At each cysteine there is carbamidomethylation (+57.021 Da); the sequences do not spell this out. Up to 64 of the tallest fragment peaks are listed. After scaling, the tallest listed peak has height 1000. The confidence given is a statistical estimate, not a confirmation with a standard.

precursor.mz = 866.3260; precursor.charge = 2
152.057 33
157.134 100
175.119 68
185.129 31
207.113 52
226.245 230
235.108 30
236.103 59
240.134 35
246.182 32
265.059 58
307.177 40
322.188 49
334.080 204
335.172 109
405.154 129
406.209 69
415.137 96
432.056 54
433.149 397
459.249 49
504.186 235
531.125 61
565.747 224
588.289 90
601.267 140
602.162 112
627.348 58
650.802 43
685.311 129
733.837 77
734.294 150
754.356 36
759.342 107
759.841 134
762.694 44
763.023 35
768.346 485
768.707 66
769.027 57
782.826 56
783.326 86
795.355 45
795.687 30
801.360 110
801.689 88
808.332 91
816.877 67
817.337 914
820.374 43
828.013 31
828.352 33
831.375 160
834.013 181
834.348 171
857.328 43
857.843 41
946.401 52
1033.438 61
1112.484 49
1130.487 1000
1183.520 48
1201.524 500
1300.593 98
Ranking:
1. S[+79.9663]PS[+79.9663]VAPSDAGDEHFR, 0.99
Theoretical neutral mass: 1730.6339 Da
Mass error: +2.1 ppm
Matched intensity: 63%
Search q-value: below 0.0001
Stretches of unproven order: A9-D11
Fragment ions: {"y1": 175.119, "y2": 322.188, "y3": 459.249, "y4": 588.289, "y7": 831.375, "y8": 946.401, "y9": 1033.438, "y10": 1130.487, "y10^2": 565.747, "y11": 1201.524, "y11^2": 601.267, "y12": 1300.593, "y12^2": 650.802, "y13^2": 734.294, "y14^2": 782.826, "b2": 265.059, "b3": 432.056, "b4": 531.125, "b5": 602.162, "y5-H2O": 685.311, "y10-H2O": 1112.484, "y11-H2O": 1183.520, "y14-H3PO4^2": 733.837, "b3-H3PO4": 334.080, "b4-H3PO4": 433.149, "b5-H3PO4": 504.186, "precursor-H3PO4^2": 817.337, "y14^2+i": 783.326}

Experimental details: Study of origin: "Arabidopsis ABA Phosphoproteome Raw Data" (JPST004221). Sample origin: Arabidopsis thaliana. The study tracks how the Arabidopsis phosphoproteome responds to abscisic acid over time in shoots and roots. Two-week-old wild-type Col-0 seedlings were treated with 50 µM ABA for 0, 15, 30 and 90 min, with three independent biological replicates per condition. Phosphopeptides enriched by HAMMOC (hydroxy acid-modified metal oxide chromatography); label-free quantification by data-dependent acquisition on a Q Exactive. Enzymatic digestion was performed using trypsin. The fragmentation method was HCD, and the measurements were made on Q Exactive.